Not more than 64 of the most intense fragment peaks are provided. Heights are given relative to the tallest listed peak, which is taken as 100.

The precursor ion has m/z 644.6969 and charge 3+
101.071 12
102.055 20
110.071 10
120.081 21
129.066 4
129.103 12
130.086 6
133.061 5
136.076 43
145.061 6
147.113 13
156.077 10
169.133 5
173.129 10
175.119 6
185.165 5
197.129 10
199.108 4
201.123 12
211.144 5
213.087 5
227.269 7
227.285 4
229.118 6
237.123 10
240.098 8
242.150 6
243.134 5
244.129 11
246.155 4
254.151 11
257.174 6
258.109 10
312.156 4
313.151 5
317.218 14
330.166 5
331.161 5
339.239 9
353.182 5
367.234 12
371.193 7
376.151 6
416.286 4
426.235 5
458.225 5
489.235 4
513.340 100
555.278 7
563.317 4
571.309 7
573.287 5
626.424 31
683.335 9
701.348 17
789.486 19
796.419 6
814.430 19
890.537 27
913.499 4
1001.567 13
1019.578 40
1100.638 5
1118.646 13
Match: SGVSLEQLVETYLPVGLK (firm)
Mods: none; Chemical formula: C88H146N20O28; Bonds covered: 14 of 17; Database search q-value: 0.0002; Precursor neutral mass: 1931.069 Da; Cleavage: one end was not made by the enzyme; Residues whose order the peaks leave open: S1-G2, L5-E6, G16-L17
Assigned peaks: 147.113 [y1 +K], 317.218 [y3 +GL], 416.286 [y4 +V], 513.340 [y5 +P], 257.174 [y5 2+], 626.424 [y6 +L], 789.486 [y7 +Y], 890.537 [y8 +T], 1019.578 [y9 +E], 1118.646 [y10 +V], 145.061 [b2 +SG], 244.129 [b3 +V], 331.161 [b4 +S], 573.287 [b6 +LE], 701.348 [b7 +Q], 814.430 [b8 +L], 913.499 [b9 +V], 129.103 [y1-H2O], 130.086 [y1-NH3], 1001.567 [y9-H2O], 1100.638 [y10-H2O], 313.151 [b4-H2O], 426.235 [b5-H2O], 555.278 [b6-H2O], 683.335 [b7-H2O], 796.419 [b8-H2O], 169.133 [PV-CO internal], 173.129 [SL-CO internal], 197.129 [PV internal], 201.123 [SL internal], 211.144 [LP internal], 229.118 [VE internal], 240.098 [EQ-H2O internal], 242.150 [QL internal], 243.134 [LE internal], 254.151 [PVG internal], 258.109 [EQ internal], 312.156 [SLE-H2O internal], 330.166 [SLE internal], 353.182 [LEQ-H2O internal], 367.234 [LPVG internal], 371.193 [LEQ internal], 458.225 [SLEQ internal], 101.071 [imm. Q], 102.055 [imm. E], 136.076 [imm. Y]

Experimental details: The protease used was trypsin. The experiment used HCD for fragmentation.